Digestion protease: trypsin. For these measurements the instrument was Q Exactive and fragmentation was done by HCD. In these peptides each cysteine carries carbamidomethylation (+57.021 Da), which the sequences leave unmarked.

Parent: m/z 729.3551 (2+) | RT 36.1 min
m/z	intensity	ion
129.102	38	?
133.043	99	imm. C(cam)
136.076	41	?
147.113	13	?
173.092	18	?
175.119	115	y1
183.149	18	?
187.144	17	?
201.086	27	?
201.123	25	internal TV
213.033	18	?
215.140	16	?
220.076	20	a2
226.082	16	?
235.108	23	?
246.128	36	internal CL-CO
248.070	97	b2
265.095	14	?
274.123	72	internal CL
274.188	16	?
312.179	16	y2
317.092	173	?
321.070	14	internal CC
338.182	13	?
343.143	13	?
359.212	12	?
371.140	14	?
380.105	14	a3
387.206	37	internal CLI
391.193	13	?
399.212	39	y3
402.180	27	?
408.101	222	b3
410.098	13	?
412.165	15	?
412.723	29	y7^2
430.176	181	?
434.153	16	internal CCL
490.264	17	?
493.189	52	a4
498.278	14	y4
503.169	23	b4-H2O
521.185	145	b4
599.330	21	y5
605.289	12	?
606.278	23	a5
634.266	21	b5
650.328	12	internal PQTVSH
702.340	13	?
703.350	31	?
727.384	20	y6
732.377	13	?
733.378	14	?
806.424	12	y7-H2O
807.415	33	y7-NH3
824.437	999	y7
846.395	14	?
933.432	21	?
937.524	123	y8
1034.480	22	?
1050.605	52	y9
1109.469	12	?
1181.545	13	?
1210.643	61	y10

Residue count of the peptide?
Peptide length = 12 residues.

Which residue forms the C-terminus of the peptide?
Arginine, i.e. R.

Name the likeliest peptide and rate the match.
SCCLIPQTVSHR
Assignment confidence: very strong, 99%

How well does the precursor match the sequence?
The calculated m/z is 729.3530, so the error is +2.8 ppm.

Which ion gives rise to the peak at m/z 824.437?
m/z 824.437 represents y7, namely the last 7 residues (PQTVSHR), charge 1+.

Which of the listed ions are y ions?
y1, y2, y3, y4, y5, y6, y7, y8, y9 and y10.